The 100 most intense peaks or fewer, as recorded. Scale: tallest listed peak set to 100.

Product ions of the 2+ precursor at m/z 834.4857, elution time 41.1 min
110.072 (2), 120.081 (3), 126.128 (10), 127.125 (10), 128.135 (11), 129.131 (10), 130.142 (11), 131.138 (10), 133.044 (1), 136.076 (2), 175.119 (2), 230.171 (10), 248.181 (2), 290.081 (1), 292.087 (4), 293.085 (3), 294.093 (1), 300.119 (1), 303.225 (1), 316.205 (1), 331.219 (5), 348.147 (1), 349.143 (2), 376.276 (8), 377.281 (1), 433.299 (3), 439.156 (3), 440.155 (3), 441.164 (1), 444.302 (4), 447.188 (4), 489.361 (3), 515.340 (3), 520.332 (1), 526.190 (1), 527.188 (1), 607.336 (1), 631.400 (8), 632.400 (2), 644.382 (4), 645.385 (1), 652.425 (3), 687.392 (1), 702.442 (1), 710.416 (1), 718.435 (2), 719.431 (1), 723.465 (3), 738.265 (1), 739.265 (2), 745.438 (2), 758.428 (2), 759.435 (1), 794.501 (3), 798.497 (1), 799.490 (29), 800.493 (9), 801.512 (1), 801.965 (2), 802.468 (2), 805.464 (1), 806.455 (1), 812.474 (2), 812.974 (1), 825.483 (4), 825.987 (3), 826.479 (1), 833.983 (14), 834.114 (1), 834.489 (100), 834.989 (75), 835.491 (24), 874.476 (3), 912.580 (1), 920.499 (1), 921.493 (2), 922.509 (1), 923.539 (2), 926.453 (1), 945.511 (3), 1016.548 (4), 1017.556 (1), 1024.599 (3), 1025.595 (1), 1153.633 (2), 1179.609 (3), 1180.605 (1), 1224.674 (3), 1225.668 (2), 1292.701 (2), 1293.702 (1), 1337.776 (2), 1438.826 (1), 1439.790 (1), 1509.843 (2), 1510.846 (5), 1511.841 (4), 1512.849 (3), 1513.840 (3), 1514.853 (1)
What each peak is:
reporter 126.128
reporter 127.125
reporter 128.135
reporter 129.131
reporter 130.142
reporter 131.138
Imm-Y 136.076
cleaved tag 230.171
a1 303.225
b1 331.219
y1 376.276
y1 M+1 377.281
b2 444.302
y2 489.361
b3 515.340
b4 644.382
b4 M+1 645.385
y3 652.425
y4 723.465
b5 745.438
y5 794.501
parent-H2O++ 825.483
parent-H2O++ M+1 825.987
parent++ 834.489
parent++ M+1 834.989
parent++ M+2 835.491
b6 874.476
y6 923.539
b7 945.511
b8 1016.548
b8 M+1 1017.556
y7 1024.599
y7 M+1 1025.595
y8 1153.633
b9 1179.609
b9 M+1 1180.605
y9 1224.674
y9 M+1 1225.668
b10 1292.701
b10 M+1 1293.702
Peptide: [+229.1629]-TIAETEAAYLK[+229.1629]
Estimated probability: 99%
Formula: C70[13C]8H128N14[15N]2O23; Calculated mass: 1666.9547 Da; Precursor error: +1.3 ppm; Explained intensity: 69%; Backbone bonds with an ion: 10 of 10; Neutral mass: 1666.957 Da; Order taken from the database: none

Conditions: This one is from Rattus norvegicus. The study asks how gonadotropin-releasing hormone (GnRH) stimulation changes protein abundance and protein phosphorylation in the rat adenohypophysis, in relation to FSH synthesis and secretion. Male rats received a GnRH analog (gonadorelin) or served as negative controls, three pooled replicates per group. Samples were TMT-labelled, combined, fractionated by high-pH HPLC and analysed for the proteome and an IMAC-enriched phosphoproteome. Conditions of this sample: material: adenohypophysis; multiplexed conditions: negative control and GnRH (gonadorelin) treated. Enzyme used for proteolysis: trypsin. MS2 spectra: HCD, acquired on Q Exactive HF.